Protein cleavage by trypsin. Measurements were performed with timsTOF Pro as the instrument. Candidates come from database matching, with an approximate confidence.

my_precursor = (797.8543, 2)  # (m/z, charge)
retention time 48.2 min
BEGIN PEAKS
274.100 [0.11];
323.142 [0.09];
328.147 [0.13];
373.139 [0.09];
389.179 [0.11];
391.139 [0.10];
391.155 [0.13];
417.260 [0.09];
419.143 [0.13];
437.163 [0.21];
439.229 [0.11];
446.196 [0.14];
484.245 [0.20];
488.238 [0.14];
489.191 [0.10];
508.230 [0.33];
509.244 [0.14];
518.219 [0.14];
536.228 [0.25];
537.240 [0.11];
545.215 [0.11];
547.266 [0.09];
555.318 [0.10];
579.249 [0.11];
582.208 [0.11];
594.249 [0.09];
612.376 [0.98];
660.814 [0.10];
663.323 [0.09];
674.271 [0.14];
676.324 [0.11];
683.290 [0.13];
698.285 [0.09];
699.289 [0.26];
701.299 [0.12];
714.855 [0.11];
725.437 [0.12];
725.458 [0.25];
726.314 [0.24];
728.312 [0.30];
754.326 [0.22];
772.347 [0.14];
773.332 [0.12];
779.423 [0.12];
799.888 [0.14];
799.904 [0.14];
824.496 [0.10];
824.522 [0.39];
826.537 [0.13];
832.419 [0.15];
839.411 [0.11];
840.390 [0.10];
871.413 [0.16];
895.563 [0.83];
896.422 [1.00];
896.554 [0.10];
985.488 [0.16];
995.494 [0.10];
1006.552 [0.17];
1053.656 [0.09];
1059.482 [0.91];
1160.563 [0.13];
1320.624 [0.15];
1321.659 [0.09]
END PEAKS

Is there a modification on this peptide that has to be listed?
Yes, it is modified: oxidation on M10.

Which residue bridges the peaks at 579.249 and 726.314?
A gap of 147.065 fits phenylalanine (F), residue mass 147.068.

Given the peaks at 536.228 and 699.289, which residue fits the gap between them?
That is a gap of 163.061, so it matches tyrosine (Y) (residue mass 163.063).

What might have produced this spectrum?
1. EGSYVYGLFM[+15.9949]EGAR (high)

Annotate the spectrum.
b3 (274.100), b4 (437.163), b5-18 (518.219), b5 (536.228), y5 (579.249), b6 (699.289), y6 (726.314), y8-64 (832.419), y7 (839.411), y8 (896.422), y9 (1059.482)
Probably co-isolated: EQTADGVAVIPVLQR [z=2] - b5 (545.215), y5 (612.376), b7 (701.299), y6 (725.458), y7 (824.522), y8 (895.563)